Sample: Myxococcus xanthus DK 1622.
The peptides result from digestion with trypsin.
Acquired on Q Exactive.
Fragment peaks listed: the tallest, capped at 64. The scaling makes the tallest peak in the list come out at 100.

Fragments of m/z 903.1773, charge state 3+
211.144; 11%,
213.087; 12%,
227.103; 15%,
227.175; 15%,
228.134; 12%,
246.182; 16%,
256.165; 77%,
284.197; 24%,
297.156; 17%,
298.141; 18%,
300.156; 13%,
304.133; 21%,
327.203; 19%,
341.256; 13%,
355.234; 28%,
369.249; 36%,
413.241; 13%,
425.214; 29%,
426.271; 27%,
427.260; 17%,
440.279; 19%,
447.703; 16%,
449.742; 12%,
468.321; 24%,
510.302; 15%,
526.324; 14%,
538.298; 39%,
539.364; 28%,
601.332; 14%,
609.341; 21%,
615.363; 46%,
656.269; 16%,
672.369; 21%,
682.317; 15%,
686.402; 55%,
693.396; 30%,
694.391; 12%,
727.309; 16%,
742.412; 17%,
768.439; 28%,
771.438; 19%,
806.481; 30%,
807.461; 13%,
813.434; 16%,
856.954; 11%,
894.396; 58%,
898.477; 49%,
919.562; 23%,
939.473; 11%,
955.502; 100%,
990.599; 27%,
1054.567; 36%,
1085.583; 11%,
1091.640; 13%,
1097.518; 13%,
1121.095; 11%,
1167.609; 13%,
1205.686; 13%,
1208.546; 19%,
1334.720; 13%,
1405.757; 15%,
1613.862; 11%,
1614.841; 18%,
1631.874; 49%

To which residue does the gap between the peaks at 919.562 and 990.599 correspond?
The observed gap, 71.037, agrees with the residue mass of alanine (A), 71.037.

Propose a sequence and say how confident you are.
1. ALALVAPAGAQLPEAENTALLNSFVVK - 0.99

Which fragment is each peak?
b3 (256.165); y15 (1631.874); internal PAGAQL (538.298); b4 (369.249); y7 (806.481); y6 (693.396); internal PAGAQ (425.214); b6 (539.364); internal ALVA (355.234); y9 (990.599); b5 (468.321); internal ALV (284.197); y8 (919.562); internal PEA (298.141); y15-17 (1614.841); internal APAG (297.156); y2 (246.182); y13 (1405.757); a4 (341.256); y10 (1091.640); y11 (1205.686); y12 (1334.720); y13-18(2+) (694.391); y15-18 (1613.862)
Probably mixed in: ILEAVTDAPAEGWDALVGPDAPPFVR (3+, m/z 902.80): b2 (227.175); b5 (526.324); y5 (615.363); y6 (686.402); b8 (813.434); y8 (898.477); y9 (955.502); y10 (1054.567)